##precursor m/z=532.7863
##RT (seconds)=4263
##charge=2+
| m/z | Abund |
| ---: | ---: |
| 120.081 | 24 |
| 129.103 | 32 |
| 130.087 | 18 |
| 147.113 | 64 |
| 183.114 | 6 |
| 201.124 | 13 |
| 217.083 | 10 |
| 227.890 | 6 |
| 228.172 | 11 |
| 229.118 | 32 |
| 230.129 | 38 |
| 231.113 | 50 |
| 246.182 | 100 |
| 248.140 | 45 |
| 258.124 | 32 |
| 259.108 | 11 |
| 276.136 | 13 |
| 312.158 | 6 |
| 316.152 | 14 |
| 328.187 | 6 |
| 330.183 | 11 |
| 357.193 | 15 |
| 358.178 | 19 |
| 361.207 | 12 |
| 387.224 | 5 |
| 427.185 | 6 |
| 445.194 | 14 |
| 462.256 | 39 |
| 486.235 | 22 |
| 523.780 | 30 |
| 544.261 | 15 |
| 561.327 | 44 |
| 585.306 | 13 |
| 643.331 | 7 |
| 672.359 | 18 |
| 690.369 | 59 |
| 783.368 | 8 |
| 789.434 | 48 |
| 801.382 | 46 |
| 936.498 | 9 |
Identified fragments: 147.113 y1 +K, 246.182 y2 +V, 361.207 y3 +D, 462.256 y4 +T, 561.327 y5 +V, 690.369 y6 +E, 789.434 y7 +V, 936.498 y8 +F, 276.136 b2 +QF, 129.103 y1-H2O, 130.087 y1-NH3, 228.172 y2-H2O, 672.359 y6-H2O, 258.124 b2-H2O, 259.108 b2-NH3, 357.193 b3-H2O, 358.178 b3-NH3, 486.235 b4-H2O, 585.306 b5-H2O, 801.382 b7-H2O, 248.140 a2, 523.780 p-H2O 2+, 183.114 internal VT-H2O, 201.124 internal VT, 217.083 internal TD, 229.118 internal VE, 316.152 internal VTD, 328.187 internal VEV, 445.194 internal EVTD, 120.081 Imm-F
Top candidate: QFVEVTDVK (0.99)
Chemical formula: C48H77N11O16
Calculated mass: 1063.5550 Da
Precursor mass error: +2.9 ppm
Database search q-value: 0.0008
Taxon: Homo sapiens
Measured neutral mass: 1063.558 Da
Peptide ends: one end was not made by the enzyme

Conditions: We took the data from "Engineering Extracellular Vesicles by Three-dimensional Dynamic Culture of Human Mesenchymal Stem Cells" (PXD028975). The analysed material came from Homo sapiens. Digestion of the proteins employed trypsin. Mass spectrometer used: Q Exactive HF.